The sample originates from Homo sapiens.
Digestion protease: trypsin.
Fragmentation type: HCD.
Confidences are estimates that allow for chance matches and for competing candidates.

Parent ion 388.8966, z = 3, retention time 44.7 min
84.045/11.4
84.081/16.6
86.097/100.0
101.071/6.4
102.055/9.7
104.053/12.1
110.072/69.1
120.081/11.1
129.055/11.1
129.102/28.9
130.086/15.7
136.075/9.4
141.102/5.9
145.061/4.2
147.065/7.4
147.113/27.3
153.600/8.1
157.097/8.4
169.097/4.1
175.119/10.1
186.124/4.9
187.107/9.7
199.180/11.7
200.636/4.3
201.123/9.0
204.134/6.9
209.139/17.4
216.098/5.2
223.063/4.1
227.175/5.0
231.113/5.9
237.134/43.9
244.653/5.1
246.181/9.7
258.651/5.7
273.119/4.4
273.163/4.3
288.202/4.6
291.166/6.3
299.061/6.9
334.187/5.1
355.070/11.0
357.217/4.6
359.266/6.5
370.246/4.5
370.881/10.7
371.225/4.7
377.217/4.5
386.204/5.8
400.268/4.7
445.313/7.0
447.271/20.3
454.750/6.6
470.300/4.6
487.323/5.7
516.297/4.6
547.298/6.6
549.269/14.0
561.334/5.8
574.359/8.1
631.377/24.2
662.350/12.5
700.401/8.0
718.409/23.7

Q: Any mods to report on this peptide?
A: No.

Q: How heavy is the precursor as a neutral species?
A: 1163.668 Da, obtained as 3 × (m/z − 1.00728).

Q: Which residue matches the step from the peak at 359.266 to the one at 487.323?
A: Between the peaks lies a gap of 128.057, matching glutamine (Q), for which the residue mass is 128.059.

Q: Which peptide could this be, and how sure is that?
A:
1. HVPLSGSQIVK	confident

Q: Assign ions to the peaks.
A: 84.045 = Q-NH3 immonium, 84.081 = K-NH3 immonium, 86.097 = L/I immonium, 101.071 = Q immonium, 110.072 = H immonium, 129.102 = y1-H2O, 130.086 = y1-NH3, 145.061 = int(SG), 147.113 = y1, 201.123 = int(LS), 209.139 = a2, 216.098 = int(SQ), 237.134 = b2, 246.181 = y2, 258.651 = b5-H2O++, 273.119 = int(GSQ), 334.187 = b3, 359.266 = y3, 386.204 = int(GSQI), 447.271 = b4, 470.300 = y4-NH3, 487.323 = y4, 516.297 = b5-H2O, 574.359 = y5, 631.377 = y6, 700.401 = y7-H2O, 718.409 = y7

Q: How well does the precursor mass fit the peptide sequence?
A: Using the theoretical m/z of 388.8960, one obtains an error of +1.5 ppm.